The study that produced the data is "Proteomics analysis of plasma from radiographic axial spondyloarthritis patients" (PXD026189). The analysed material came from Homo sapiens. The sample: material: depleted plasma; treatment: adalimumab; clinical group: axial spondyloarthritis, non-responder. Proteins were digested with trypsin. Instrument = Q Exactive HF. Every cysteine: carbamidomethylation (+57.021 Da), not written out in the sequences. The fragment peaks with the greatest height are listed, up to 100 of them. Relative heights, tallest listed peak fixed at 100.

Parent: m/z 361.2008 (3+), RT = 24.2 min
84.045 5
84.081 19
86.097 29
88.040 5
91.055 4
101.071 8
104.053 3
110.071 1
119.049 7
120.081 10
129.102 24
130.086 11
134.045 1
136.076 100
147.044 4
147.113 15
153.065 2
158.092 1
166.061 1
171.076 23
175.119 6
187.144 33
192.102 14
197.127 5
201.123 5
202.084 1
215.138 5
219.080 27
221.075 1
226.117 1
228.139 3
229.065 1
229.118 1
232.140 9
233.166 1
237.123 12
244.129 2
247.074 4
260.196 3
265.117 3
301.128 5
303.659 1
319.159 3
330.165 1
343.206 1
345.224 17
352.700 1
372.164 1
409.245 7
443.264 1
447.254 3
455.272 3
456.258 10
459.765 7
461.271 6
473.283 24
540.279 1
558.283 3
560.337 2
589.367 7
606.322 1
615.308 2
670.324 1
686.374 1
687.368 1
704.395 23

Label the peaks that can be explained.
147.113 (y1 +K), 260.196 (y2 +L), 461.271 (y4 +NS), 589.367 (y5 +K), 704.395 (y6 +N[Deamidated]), 352.700 (y6^2), 409.245 (y7^2 +L), 459.765 (y8^2 +T), 265.117 (b2 +YT), 129.102 (y1-H2O), 130.086 (y1-NH3), 443.264 (y4-H2O), 687.368 (y6-NH3), 237.123 (a2), 187.144 (int. TL-CO), 197.127 (int. TL-H2O), 201.123 (int. SL), 215.138 (int. TL), 229.118 (int. LN[Deamidated]), 244.129 (int. N[Deamidated]K), 330.165 (int. TLN[Deamidated]), 84.081 (imm K-NH3), 86.097 (imm L/I), 136.076 (imm Y)

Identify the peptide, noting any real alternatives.
YTLN[Deamidated]KNSLK 0.99

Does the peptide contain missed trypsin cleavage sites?
1 left uncut: after K5.

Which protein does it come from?
Apolipoprotein B-100 (APOB, P04114), residues 1287 to 1295.

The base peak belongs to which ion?
That's imm Y at m/z 136.076, in other words the immonium ion of tyrosine.

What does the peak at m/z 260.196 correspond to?
m/z 260.196 is assigned as y2, that is, the last 2 residues (LK), charge 1+.